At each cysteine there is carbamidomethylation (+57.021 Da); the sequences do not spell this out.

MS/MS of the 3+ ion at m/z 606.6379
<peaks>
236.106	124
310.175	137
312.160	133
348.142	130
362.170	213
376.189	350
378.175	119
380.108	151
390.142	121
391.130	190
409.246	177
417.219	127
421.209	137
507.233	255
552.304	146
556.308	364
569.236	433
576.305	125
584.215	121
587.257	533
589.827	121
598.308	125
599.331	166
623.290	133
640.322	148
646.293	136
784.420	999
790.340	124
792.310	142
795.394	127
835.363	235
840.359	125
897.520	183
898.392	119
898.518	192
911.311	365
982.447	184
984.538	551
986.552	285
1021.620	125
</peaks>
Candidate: ICETTQTSIIDFVYK (confidence 0.90)
Modified residues: only the fixed ones; Calculated mass: 1816.8917 Da; Error: +0.1 ppm; Explained intensity: 41%; Bond coverage: 6 of 14; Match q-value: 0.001
Marked peaks: y2 at 310.18, internal DFV at 362.17, internal CET at 391.13, y3 at 409.25, y4 at 556.31, b5-H2O at 587.26, y6 at 784.42, y7 at 897.52, y7 isotope at 898.52, y8 at 984.54

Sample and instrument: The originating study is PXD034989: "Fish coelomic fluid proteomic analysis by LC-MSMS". Digestion of the proteins employed trypsin. Instrument for these spectra: timsTOF Pro.